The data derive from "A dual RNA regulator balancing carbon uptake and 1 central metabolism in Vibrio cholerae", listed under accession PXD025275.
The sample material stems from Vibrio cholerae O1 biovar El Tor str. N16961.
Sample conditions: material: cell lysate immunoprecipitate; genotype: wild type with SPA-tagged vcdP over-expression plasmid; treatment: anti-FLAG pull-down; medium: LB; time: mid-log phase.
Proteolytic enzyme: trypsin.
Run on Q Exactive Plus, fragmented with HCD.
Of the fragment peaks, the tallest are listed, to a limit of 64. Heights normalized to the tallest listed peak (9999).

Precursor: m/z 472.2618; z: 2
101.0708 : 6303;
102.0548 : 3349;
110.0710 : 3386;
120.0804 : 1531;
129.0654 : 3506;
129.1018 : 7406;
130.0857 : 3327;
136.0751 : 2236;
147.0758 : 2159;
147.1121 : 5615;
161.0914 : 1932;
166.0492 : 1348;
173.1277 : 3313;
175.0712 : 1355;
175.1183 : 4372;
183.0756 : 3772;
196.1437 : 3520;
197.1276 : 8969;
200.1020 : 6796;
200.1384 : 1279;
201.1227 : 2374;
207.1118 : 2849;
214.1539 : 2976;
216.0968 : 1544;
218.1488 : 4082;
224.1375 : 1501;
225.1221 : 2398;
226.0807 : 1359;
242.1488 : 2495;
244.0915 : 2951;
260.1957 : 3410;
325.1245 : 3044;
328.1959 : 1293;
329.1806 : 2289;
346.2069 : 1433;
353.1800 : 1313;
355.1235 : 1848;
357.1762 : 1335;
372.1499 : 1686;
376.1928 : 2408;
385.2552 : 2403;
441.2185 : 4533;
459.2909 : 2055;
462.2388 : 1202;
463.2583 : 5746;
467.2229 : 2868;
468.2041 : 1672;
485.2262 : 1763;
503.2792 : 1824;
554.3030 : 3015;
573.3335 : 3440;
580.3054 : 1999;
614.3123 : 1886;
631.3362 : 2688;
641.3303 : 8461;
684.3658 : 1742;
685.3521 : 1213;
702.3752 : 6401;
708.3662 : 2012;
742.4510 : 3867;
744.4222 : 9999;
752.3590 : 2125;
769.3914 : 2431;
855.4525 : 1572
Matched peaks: 147.11 y1+, 218.15 y2+, 346.21 y3+, 459.29 y4+, 573.33 y5+, 702.38 y6+, 242.15 b2+, 129.10 y1-H2O+, 130.09 y1-NH3+, 200.14 y2-H2O+, 201.12 y2-NH3+, 328.20 y3-H2O+, 329.18 y3-NH3+, 684.37 y6-H2O+, 685.35 y6-NH3+, 224.14 b2-H2O+, 225.12 b2-NH3+, 353.18 b3-H2O+, 467.22 b4-H2O+, 468.20 b4-NH3+, 580.31 b5-H2O+, 708.37 b6-H2O+, 101.07 a1+, 214.15 a2+, 463.26 prec-H2O++, 357.18 int(IEN), 102.05 imm. E
Top candidate: QIENLQAK
Posterior probability: 99%
Molecular formula: C40H70N12O14 | Theoretical neutral mass: 942.5134 Da | Error: -4.7 ppm | Intensity explained: 41% | Bonds covered: 6 of 7 | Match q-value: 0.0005 | Protein: DNA primase (dnaG, A0A395TVC9) | Protein's organism: Vibrio cholerae | Observed mass: 942.509 Da | Order not fixed by the main ion series: Q1-I2